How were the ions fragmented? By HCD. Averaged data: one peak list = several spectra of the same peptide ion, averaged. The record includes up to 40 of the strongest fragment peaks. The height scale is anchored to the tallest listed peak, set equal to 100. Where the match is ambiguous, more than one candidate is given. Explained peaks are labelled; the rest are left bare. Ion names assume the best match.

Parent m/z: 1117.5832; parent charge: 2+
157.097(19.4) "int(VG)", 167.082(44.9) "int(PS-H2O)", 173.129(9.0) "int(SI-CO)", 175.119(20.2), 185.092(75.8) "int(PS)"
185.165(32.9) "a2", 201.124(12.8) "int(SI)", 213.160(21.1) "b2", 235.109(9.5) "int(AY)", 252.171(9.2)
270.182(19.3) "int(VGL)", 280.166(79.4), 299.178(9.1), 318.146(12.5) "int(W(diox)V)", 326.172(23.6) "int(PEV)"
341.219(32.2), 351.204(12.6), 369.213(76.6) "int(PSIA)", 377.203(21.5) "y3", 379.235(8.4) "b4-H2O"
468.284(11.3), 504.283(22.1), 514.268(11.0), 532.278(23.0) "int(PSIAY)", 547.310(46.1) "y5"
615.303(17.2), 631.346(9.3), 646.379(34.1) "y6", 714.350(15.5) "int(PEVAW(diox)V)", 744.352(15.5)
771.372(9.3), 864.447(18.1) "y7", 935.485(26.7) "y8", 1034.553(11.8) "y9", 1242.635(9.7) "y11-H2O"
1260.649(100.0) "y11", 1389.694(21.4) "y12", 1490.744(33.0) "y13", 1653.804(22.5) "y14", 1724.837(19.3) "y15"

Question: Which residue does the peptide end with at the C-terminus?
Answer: Lysine (K).

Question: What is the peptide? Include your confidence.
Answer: {"VIPSIAYTEPEVAW(diox)VGLTEK": "99%"}